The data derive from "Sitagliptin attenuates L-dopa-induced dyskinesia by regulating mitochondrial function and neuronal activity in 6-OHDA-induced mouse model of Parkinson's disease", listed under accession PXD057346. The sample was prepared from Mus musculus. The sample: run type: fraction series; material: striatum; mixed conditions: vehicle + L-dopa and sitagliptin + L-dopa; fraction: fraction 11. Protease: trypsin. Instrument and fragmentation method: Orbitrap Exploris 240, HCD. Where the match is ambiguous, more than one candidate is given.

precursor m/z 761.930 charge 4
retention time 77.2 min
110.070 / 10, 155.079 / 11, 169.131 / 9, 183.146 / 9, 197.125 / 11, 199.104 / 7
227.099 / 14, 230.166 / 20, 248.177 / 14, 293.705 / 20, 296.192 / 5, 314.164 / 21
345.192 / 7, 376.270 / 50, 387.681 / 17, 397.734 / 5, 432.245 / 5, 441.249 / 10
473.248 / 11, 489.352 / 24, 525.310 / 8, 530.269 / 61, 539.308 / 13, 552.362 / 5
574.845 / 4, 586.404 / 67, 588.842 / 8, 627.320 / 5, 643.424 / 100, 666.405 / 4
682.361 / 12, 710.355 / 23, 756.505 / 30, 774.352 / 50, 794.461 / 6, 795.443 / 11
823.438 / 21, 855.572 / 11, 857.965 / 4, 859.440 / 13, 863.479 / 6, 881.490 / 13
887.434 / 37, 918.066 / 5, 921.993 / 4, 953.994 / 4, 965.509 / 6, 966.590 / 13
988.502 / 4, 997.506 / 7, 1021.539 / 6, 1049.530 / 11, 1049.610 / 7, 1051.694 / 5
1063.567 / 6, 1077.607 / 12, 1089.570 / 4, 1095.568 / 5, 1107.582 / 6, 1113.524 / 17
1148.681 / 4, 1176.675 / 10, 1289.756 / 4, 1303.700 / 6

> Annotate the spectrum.
y1: 376.270
y2: 489.352
y3: 586.404
y3 2+: 293.705
y4: 643.424
y5: 756.505
y6: 855.572
y8: 1051.694
y13 2+: 918.066
y14 2+: 966.590
b1: 345.192
b2: 473.248
b3: 530.269
b4: 627.320
b5: 774.352
b6: 887.434
b8: 1113.524
b13 2+: 953.994
b14 2+: 997.506
b16 2+: 1095.568
b5-CH4SO: 710.355
b6-CH4SO: 823.438
b8-CH4SO: 1049.530
b14-H2O 2+: 988.502
a6: 859.440
int(GP): 155.079
int(PV-CO): 169.131
int(PV): 197.125
int(PE-CO): 199.104
int(PE): 227.099
int(PVV): 296.192
int(PPK(+229.16)): 552.362
int(PPK(+229.16)N): 666.405
int(PPK(+229.16)NQ): 794.461
int(PPK(+229.16)NQS): 881.490
intact tag: 230.166

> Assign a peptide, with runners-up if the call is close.
(+229.16)-DQGPM(+15.99)LPEPPK(+229.16)NQSPVVLGPIK(+229.16) (0.99)